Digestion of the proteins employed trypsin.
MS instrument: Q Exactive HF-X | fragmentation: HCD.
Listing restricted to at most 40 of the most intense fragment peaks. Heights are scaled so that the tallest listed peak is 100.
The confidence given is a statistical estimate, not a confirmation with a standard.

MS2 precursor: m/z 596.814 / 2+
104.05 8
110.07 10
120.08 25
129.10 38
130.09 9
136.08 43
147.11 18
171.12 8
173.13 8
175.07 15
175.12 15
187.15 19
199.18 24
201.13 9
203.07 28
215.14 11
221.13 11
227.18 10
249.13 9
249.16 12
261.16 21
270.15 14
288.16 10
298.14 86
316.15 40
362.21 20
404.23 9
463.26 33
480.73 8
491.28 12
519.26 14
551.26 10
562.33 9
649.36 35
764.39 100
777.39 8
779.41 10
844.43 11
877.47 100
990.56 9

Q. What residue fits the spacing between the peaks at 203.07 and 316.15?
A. The spacing comes out at 113.08. That corresponds to leucine or isoleucine (L/I), residue mass 113.08.

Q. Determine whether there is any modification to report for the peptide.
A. Negative.

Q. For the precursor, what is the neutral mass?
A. 1191.613 Da, which is the difference m/z − 1.00728 multiplied by 2.

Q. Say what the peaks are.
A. y1-H2O = 129.10, y1-NH3 = 130.09, y1 = 147.11, SI-CO internal = 173.13, a2 = 175.07, II-CO internal = 199.18, SI internal = 201.13, b2 = 203.07, II internal = 227.18, y2 = 261.16, a3 = 288.16, b3-H2O = 298.14, b3 = 316.15, y3 = 362.21, y4 = 463.26, y5 = 562.33, y6 = 649.36, y7 = 764.39, y8 = 877.47, y9 = 990.56

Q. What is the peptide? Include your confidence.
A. DSIIDSVTTNK (prob. 99%)

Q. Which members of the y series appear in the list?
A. y1, y2, y3, y4, y5, y6, y7, y8 and y9.

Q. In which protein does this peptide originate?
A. DUF2207 domain-containing protein (KII88_09395, A0AB35G2D5, Leuconostoc gelidum), residues 419 to 429 (not unique: other genes encoding it, 2).